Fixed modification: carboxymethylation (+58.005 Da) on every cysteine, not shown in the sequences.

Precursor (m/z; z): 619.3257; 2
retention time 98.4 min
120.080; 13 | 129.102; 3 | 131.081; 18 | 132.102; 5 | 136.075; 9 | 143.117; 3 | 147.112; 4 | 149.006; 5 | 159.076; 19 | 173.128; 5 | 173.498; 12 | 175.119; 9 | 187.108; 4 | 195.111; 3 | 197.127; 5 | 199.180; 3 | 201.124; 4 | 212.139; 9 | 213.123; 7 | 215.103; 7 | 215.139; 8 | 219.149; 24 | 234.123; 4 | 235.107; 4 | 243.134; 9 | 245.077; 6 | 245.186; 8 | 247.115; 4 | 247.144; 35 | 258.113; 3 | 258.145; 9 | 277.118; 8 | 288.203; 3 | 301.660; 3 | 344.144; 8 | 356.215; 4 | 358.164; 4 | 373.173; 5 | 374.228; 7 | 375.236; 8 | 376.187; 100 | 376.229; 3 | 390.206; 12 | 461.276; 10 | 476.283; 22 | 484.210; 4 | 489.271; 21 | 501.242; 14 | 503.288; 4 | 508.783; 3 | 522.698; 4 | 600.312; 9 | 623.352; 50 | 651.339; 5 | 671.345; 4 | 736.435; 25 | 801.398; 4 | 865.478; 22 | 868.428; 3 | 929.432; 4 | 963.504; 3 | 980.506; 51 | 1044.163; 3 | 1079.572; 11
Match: SAVDELFTSLR
Chance of being right: 99%
Modified residues: none | Matched intensity: 41% | Protein: Sec1 family domain containing 2 (SCFD2, A0A4X1U9Q4) | Position in protein: 535-545 | Protein's organism: Sus scrofa | Measured neutral mass: 1236.637 Da | Residues whose order the peaks leave open: S1-A2
Annotated peaks:
immonium F: 120.080
a2: 131.081
b2: 159.076
y1: 175.119
b3: 258.145
y2: 288.203
VDE internal: 344.144
DEL internal: 358.164
b4: 373.173
y3: 375.236
ELF internal: 390.206
y4: 476.283
y5: 623.352
y6: 736.435
y7: 865.478
y8: 980.506
y9: 1079.572

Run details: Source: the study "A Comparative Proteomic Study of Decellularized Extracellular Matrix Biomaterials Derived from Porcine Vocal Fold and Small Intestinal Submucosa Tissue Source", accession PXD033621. Origin (species): Sus scrofa. Sample conditions: material: vocal fold; treatment: decellularized. The protease here was trypsin. Instrument for these spectra: Orbitrap Fusion.